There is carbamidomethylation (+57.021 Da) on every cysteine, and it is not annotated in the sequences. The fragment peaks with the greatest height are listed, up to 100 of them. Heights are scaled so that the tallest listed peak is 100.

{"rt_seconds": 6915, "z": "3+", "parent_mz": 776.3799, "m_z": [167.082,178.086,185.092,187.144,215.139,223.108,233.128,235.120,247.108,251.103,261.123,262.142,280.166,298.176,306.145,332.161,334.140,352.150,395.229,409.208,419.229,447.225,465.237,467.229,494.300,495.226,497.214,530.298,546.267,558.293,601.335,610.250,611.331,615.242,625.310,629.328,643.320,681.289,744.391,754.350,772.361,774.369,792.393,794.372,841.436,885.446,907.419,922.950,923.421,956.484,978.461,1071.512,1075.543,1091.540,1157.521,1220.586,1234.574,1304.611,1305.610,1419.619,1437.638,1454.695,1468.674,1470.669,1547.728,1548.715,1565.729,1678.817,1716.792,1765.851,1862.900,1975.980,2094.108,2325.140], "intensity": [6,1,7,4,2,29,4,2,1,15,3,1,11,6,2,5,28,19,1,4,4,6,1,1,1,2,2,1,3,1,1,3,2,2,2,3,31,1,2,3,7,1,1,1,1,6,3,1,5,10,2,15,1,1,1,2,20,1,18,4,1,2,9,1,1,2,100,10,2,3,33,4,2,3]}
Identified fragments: [(262.142, "y2 +DK"), (409.208, "y3 +F"), (546.267, "y4 +H"), (643.320, "y5 +P"), (772.361, "y6 +E"), (885.446, "y7 +L"), (956.484, "y8 +A"), (1071.512, "y9 +D"), (1234.574, "y10 +Y"), (1305.610, "y11 +A"), (1468.674, "y12 +Y"), (1565.729, "y13 +P"), (1678.817, "y14 +L"), (1765.851, "y15 +S"), (1862.900, "y16 +P"), (1975.980, "y17 +L"), (251.103, "b2 +SY"), (352.150, "b3 +T"), (465.237, "b4 +L"), (625.310, "y5-H2O"), (754.350, "y6-H2O"), (1547.728, "y13-H2O"), (774.369, "y13-H2O++"), (922.950, "y16-H2O++"), (334.140, "b3-H2O"), (447.225, "b4-H2O"), (744.391, "b7-H2O"), (1075.543, "b10-H2O"), (223.108, "a2"), (167.082, "int(PS-H2O)"), (185.092, "int(PS)"), (187.144, "int(TL-CO)"), (215.139, "int(TL)"), (233.128, "int(PY-CO)"), (235.120, "int(PH)"), (261.123, "int(PY)"), (280.166, "int(LPS-H2O)"), (298.176, "int(LPS)"), (332.161, "int(PYA)"), (395.229, "int(PSLP)"), (495.226, "int(PYAY)"), (497.214, "int(PHFD)"), (558.293, "int(PSLPY)"), (610.250, "int(PYAYD)"), (629.328, "int(PSLPYA)"), (681.289, "int(PYAYDA)")]
What it could be:
1. SYTLPSLPYAYDALEPHFDK, probability 99%
Modified residues: none
Elemental formula: C110H155N23O33
Monoisotopic mass: 2326.1158 Da
Precursor error: +0.9 ppm
Explained intensity: 90%
Bond coverage: 17 of 19
Residues the ladder does not order: S1-Y2, D19-K20

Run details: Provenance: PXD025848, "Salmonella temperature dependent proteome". The sample originates from Salmonella enterica subsp. enterica serovar Typhimurium str. 14028S. Conditions of this sample: strain: 14028s (NCTC 12023); genotype: wild type; material: whole cell lysate; treatment: growth temperature 20 °C; medium: LB medium. Digestion of the proteins employed trypsin. Spectra were acquired on Q Exactive.